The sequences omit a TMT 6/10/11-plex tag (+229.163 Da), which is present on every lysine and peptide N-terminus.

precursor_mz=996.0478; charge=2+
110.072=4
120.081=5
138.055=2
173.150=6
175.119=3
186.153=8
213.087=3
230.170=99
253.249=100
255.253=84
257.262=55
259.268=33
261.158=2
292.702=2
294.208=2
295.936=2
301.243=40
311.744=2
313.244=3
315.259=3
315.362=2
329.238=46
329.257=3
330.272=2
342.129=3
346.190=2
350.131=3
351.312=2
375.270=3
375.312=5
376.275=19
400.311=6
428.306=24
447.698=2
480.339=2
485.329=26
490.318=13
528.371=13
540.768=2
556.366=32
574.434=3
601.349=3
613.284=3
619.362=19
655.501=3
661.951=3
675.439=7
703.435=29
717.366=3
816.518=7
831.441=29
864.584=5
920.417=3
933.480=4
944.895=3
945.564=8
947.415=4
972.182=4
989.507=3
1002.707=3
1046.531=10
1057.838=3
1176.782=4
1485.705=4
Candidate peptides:
- VVGAFLEGGTPDENK 99%
Modified residues: only the fixed ones | Chemical formula: C83[13C]8H145N19[15N]2O28 | Monoisotopic mass: 1990.0777 Da | Mass error: +1.7 ppm | Matched intensity: 53% | Residues the ladder does not order: G9-T10, P11-D12
Fragment matches:
- y1, 376.28
- y2, 490.32
- y3, 619.36
- y5, 831.44
- y7, 989.51
- y8, 1046.53
- b1, 329.24
- b2, 428.31
- b3, 485.33
- b4, 556.37
- b5, 703.44
- b6, 816.52
- b7, 945.56
- y3-18, 601.35
- y4-17, 717.37
- a1, 301.24
- a2, 400.31
- a4, 528.37
- a5, 675.44
- PDE internal, 342.13
- F immonium, 120.08
- cleaved tag, 230.17

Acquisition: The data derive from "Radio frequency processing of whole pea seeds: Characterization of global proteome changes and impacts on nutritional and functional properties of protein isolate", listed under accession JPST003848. Sample from Lathyrus oleraceus subsp. oleraceus. Experimental condition: material: seed protein isolate. The protein sample was treated with trypsin for digestion. The measurements were made on Q Exactive.